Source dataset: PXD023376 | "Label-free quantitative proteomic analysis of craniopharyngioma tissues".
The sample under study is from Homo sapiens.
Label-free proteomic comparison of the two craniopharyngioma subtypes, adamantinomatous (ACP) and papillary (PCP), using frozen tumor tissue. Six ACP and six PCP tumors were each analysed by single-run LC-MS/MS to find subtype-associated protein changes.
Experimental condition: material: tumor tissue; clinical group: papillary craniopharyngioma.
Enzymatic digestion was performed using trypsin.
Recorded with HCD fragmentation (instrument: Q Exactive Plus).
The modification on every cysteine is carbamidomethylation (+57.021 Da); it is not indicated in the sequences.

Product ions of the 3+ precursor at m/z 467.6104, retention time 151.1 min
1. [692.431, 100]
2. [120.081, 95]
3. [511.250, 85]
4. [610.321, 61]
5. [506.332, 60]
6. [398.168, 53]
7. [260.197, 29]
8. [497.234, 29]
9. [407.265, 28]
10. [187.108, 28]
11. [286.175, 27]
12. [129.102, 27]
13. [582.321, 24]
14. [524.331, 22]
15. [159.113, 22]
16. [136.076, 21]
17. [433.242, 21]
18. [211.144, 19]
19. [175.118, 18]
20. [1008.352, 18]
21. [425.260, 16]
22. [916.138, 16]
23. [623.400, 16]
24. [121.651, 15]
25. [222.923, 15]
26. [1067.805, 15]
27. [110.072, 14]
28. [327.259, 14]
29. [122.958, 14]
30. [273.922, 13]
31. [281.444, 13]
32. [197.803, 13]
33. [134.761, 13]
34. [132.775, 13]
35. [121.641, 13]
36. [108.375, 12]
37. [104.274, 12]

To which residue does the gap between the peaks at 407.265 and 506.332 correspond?
The separation is 99.067, consistent with valine (V) at residue mass 99.068.

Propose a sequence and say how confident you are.
* IPGDQVVSVVFIK (prob. 99%)

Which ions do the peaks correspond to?
| m/z | ion |
|---|---|
| 260.197 | y2 |
| 407.265 | y3 |
| 506.332 | y4 |
| 692.431 | y6 |
| 211.144 | b2 |
| 511.250 | b5 |
| 610.321 | b6 |
| 129.102 | y1-18 |
| 582.321 | a6 |
| 159.113 | internal VS-28 |
| 187.108 | internal VS |
| 286.175 | internal VVS |
| 398.168 | internal PGDQ |
| 433.242 | internal SVVF |
| 497.234 | internal PGDQV |
| 120.081 | imm(F) |

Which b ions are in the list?
b2, b5 and b6.

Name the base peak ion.
m/z 692.431 is due to y6, that is, the last 6 residues (SVVFIK), charge 1+.

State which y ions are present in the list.
y2, y3, y4 and y6.

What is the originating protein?
Basement membrane-specific heparan sulfate proteoglycan core protein (HSPG2, P98160), residues 126 to 138.